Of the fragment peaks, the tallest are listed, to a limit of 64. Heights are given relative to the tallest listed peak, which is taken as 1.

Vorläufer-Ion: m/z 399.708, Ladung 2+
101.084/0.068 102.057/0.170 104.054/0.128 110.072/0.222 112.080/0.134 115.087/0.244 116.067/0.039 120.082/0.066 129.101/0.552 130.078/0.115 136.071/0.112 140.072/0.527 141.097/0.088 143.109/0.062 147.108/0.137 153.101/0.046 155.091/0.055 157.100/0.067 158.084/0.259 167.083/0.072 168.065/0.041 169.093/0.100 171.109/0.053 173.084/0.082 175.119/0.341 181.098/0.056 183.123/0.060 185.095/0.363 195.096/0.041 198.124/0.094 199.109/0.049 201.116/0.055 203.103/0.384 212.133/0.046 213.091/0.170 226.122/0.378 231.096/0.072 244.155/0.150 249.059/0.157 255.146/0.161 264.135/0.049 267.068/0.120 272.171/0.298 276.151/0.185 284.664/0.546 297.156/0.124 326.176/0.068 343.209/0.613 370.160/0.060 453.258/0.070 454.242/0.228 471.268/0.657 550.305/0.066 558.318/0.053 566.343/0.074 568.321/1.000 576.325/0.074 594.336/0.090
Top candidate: ETPQAPR, confident
Molecular formula: C33H55N11O12 | Intensity explained: 48% | Bonds covered: 5 of 6 | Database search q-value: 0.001
Fragment ions:
175.119,y1
272.171,y2
343.209,y3
471.268,y4
568.321,y5
284.664,y5++
231.096,b2
255.146,y2-NH3
453.258,y4-H2O
454.242,y4-NH3
276.151,y5-NH3++
102.057,a1
203.103,a2
181.098,int TP-H2O
199.109,int TP
297.156,int PQA

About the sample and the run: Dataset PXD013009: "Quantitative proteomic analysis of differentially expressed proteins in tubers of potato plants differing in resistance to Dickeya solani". The biological material was derived from Solanum tuberosum. Experimental condition: material: tuber tissue. Protein cleavage by trypsin. Acquisition was done on Q Exactive.